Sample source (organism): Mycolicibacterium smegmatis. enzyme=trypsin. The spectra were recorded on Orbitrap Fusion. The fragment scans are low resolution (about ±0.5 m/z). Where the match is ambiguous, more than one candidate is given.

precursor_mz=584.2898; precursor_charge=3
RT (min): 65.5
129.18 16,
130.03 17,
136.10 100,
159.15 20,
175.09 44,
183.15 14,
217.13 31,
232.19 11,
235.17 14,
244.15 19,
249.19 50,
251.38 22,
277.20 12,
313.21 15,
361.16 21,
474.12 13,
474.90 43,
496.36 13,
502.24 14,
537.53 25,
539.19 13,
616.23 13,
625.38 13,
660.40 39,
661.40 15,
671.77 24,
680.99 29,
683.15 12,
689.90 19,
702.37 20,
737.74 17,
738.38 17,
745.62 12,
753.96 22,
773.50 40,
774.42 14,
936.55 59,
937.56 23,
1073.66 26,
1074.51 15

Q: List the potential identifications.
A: LYDQSAHYLWIGER (prob. 99%)

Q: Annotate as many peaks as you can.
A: Imm-Y 136.10, Imm-W 159.15, y1 175.09, a2 249.19, b2 277.20, y3 361.16, b4-H2O 502.24, y8^2 or b9-H2O^2 537.53, y10^2 616.23, y5 660.40, y5 13C 661.40, y12^2 737.74, y6 773.50, y6 13C 774.42, y7 936.55, y7 13C 937.56, y8 1073.66, y8 13C 1074.51